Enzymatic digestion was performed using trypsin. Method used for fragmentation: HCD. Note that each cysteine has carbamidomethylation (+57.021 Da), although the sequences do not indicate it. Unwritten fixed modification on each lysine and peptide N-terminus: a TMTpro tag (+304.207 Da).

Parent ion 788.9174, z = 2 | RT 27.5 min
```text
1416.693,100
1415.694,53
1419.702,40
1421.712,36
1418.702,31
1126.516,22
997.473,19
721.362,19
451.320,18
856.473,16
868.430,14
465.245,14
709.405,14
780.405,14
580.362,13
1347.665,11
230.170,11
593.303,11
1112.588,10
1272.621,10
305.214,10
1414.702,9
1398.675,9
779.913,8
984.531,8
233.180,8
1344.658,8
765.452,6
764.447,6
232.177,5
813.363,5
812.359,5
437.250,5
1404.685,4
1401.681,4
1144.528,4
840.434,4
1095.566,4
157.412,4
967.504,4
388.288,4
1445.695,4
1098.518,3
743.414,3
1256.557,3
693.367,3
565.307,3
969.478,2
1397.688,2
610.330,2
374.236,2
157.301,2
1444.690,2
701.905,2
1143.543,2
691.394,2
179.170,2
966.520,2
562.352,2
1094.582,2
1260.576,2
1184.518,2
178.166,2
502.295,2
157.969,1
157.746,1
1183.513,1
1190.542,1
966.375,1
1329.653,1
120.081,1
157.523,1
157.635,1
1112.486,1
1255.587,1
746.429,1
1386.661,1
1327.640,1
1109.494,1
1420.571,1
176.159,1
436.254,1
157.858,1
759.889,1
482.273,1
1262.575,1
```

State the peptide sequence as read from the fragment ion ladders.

From precursor m/z 788.9174 and charge 2+, the neutral mass comes to 1575.820 Da.

y ions: C-terminus first, starting mass water plus a proton (19.018):
y1 451.320: +432.302 = K(+304.21)
y2 580.362: +129.042 = E
y3 709.405: +129.043 = E
y4 856.473: +147.068 = F
y5 984.531: +128.058 = Q
y6 1112.588: +128.057 = Q
Step from the last y ion to MH+: 464.24 = C(+57.02) with the terminal +304.21

b series, read from the N-terminus, beginning at a proton (1.007):
b1 465.245: +464.238 = C(+57.02) with the terminal +304.21
b2 593.303: +128.058 = Q
b3 721.362: +128.059 = Q
b4 868.430: +147.068 = F
b5 997.473: +129.043 = E
b6 1126.516: +129.043 = E
Last b ion to MH+ minus water: 432.30 = K(+304.21)

matched_peptide = CQQFEEK; calculated_mass = 1575.821 Da.

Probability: 99%
Matched peaks: Imm-F (120.081), cleaved tag (305.214), a1 (437.250), y1 (451.320), b1 (465.245), y2-H2O (562.352), a2 (565.307), y2 (580.362), b2 (593.303), y3-H2O (691.394), a3 (693.367), y3 (709.405), b3 (721.362), precursor-H2O 2+ (779.913), precursor-NH3 2+ (780.405), a4 (840.434), y4 (856.473), b4 (868.430), y5-H2O (966.520), y5-NH3 (967.504), a5 (969.478), y5 (984.531), b5 (997.473), y6-H2O (1094.582), y6-NH3 (1095.566), a6 (1098.518), b6-NH3 (1109.494), y6 (1112.588), b6 (1126.516)